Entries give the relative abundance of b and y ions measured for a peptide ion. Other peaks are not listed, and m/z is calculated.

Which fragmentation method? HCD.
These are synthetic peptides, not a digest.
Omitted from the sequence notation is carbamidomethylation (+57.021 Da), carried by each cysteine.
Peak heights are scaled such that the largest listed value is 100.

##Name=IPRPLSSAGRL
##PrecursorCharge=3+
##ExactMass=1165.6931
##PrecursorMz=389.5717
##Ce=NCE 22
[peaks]
132.102|0.52% y1+
208.634|0.40% y4++
211.144|0.43% b2+
232.653|0.39% b4++
252.150|1.47% y5++
289.195|0.53% b5++
295.666|0.59% y6++
332.711|1.47% b6++
345.224|2.65% y3+
352.208|3.36% y7++
376.227|0.34% b7++
400.735|0.29% y8++
411.745|0.29% b8++
416.262|2.94% y4+
464.298|0.70% b4+
478.785|3.91% y9++
503.294|4.18% y5+
518.307|3.22% b10++
527.312|100.00% y10++
577.382|1.70% b5+
590.326|2.31% y6+
664.414|1.25% b6+
751.446|0.49% b7+
800.462|0.64% y8+

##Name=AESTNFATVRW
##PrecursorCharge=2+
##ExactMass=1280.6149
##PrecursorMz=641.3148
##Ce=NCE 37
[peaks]
201.087|56.64% b2+
205.097|3.09% y1+
288.119|8.40% b3+
361.198|22.29% y2+
460.267|14.54% y3+
561.314|51.71% y4+
632.352|100.00% y5+
650.278|2.45% b6+
779.420|69.87% y6+
893.463|59.03% y7+
994.510|30.74% y8+
1077.532|1.21% b10+
1081.542|66.94% y9+
1210.585|1.39% y10+

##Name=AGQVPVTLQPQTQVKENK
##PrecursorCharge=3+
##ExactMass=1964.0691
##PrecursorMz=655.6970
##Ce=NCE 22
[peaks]
129.066|1.45% b2+
131.081|1.57% y2++
147.113|1.67% y1+
257.124|22.63% b3+
261.156|0.52% y2+
356.193|19.91% b4+
390.198|0.38% y3+
453.246|0.75% b5+
536.293|1.05% y9++
600.323|0.46% y10++
707.388|2.00% y12++
756.923|1.53% y13++
805.449|100.00% y14++
854.983|9.31% y15++
1071.579|1.71% y9+

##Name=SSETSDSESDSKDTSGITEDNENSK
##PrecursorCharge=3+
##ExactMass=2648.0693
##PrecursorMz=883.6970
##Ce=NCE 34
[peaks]
147.113|7.76% y1+
234.145|28.44% y2+
304.114|19.08% b3+
348.188|40.60% y3+
405.162|7.23% b4+
477.230|7.31% y4+
591.273|60.50% y5+
706.300|49.73% y6+
769.352|9.53% y14++
812.868|10.69% y15++
835.343|52.34% y7+
870.382|12.72% y16++
913.898|18.08% y17++
936.391|100.00% y8+
978.419|12.46% y18++
1049.475|14.50% y9+
1079.449|17.32% y20++
1106.496|30.96% y10+
1122.965|19.67% y21++
1193.528|35.33% y11+
1294.576|16.66% y12+
1409.603|21.57% y13+

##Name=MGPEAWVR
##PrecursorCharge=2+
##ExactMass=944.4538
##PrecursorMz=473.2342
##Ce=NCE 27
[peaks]
175.119|4.41% y1+
189.069|6.96% b2+
274.187|3.27% y2+
286.122|2.55% b3+
379.203|100.00% y6++
407.714|14.18% y7++
415.165|1.13% b4+
460.267|12.65% y3+
486.202|0.71% b5+
531.304|27.12% y4+
660.346|18.98% y5+
672.281|0.23% b6+
757.399|19.42% y6+
814.421|45.41% y7+

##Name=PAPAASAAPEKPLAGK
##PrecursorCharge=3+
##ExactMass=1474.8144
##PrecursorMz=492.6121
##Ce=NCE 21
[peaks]
147.113|0.67% y1+
169.097|34.68% b2+
204.134|0.76% y2+
266.150|0.49% b3+
275.171|0.39% y3+
307.205|0.45% y6++
337.187|0.96% b4+
408.224|1.05% b5+
420.253|10.52% y8++
455.771|1.54% y9++
485.308|1.83% y5+
491.290|0.70% y10++
495.256|0.72% b6+
534.806|1.93% y11++
566.293|3.16% b7+
570.325|3.52% y12++
605.843|3.58% y13++
613.403|0.55% y6+
637.330|2.84% b8+
654.370|100.00% y14++
689.888|7.75% y15++
742.446|0.34% y7+
839.499|5.82% y8+
910.536|0.91% y9+
1139.642|0.28% y12+

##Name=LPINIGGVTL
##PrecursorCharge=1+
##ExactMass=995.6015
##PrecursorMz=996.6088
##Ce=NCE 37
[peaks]
132.102|0.88% y1+
211.144|76.61% b2+
233.150|12.37% y2+
324.228|15.78% b3+
438.271|100.00% b4+
551.355|10.09% b5+
608.377|3.21% b6+
665.398|3.75% b7+
764.466|1.22% b8+
883.525|1.96% y9+